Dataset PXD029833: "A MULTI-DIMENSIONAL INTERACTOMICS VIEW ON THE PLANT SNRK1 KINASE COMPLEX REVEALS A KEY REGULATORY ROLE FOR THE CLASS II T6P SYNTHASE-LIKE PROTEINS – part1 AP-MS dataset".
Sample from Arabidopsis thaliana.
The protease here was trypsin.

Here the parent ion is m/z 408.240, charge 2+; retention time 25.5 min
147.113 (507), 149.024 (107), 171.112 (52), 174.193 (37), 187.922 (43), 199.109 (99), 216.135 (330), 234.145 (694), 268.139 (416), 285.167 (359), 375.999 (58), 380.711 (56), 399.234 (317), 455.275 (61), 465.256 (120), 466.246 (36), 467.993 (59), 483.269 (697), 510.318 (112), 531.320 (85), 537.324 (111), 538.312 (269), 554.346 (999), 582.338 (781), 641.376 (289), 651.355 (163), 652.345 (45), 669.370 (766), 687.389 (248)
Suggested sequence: QRPTVSK
Confidence: 0.95
Mods: none; Chemical formula: C34H62N12O11; Monoisotopic mass: 814.4661 Da; Intensity explained: 86%; Precursor neutral mass: 814.465 Da
Peak labels:
y1: 147.113
y2: 234.145
y5: 531.320
b2: 285.167
b4: 483.269
b5: 582.338
b6: 669.370
y2-H2O: 216.135
b2-NH3: 268.139
b4-H2O: 465.256
b4-NH3: 466.246
b6-H2O: 651.355
b6-NH3: 652.345
a4: 455.275
a5: 554.346
a6: 641.376
prec-H2O++: 399.234
PT-CO internal: 171.112
PT internal: 199.109